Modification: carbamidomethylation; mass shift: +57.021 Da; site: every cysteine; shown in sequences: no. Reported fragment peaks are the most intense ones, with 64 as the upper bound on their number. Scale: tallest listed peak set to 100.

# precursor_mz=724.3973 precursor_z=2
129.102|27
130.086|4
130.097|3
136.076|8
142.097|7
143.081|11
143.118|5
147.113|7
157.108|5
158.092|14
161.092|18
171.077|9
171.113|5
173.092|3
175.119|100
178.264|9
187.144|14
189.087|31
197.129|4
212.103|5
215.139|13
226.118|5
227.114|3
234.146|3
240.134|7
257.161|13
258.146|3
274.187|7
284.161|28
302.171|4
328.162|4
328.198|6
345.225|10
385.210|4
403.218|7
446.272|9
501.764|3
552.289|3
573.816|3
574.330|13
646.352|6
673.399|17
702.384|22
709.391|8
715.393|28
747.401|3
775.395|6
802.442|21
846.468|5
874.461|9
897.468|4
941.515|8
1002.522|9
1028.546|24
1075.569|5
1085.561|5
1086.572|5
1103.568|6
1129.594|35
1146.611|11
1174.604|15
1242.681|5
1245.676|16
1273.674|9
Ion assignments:
int AV-CO 143.12
y1-H2O 157.11
y1-NH3 158.09
a2 161.09
b2-H2O 171.08
int AV 171.11
int TA 173.09
y1 175.12
int TI-CO 187.14
b2 189.09
int TI-H2O 197.13
int TI 215.14
y2-NH3 257.16
y2 274.19
b3-H2O 284.16
b3 302.17
y3-NH3 328.20
y3 345.23
b4-H2O 385.21
b4 403.22
y4 446.27
b9²⁺ 501.76
b10²⁺ 552.29
y10²⁺ 573.82
y5 574.33
b6 646.35
y6 673.40
prec-H2O²⁺ 715.39
a7 747.40
b7 775.40
y7 802.44
a8 846.47
b8 874.46
y8-NH3 941.52
b9 1002.52
y9-NH3 1028.55
a10 1075.57
b10-H2O 1085.56
b10-H2O M+1 1086.57
b10 1103.57
y10-NH3 1129.59
a11 1146.61
b11 1174.60
y11-NH3 1242.68
a12 1245.68
b12 1273.67
First choice: STITSREVQTAVR (confident)
Calculated mass: 1446.7791 Da
Mass error: +0.7 ppm
Bonds covered: 10 of 12
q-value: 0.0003
From protein: Histone H2B type 3-B (H2BC26, Q8N257)
Position in protein: 88-100
Protein's organism: Homo sapiens
Neutral mass: 1446.780 Da

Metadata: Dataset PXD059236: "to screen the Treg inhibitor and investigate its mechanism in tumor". Species sampled: Homo sapiens. 293T-RUNX1-Clu-Myc cells pretreated with MG132 (5 µM, 1 h), then Lac for 6 h; anti-RUNX1 or IgG immunoprecipitation, SDS-PAGE with silver staining, gel strips cut into 2 mm slices, in-gel digestion; Orbitrap Fusion Lumos LC-MS/MS. Sample conditions: strain: HEK293T expressing RUNX1-Clu-Myc; genotype: overexpression of RUNX1-Clu-Myc; treatment: MG132 then Lanatoside C; dose: MG132 5 µM; time: MG132 1 h, then Lanatoside C 6 h. Digestion of the proteins employed trypsin. Tandem mass spectra were obtained on Orbitrap Fusion Lumos by means of HCD fragmentation.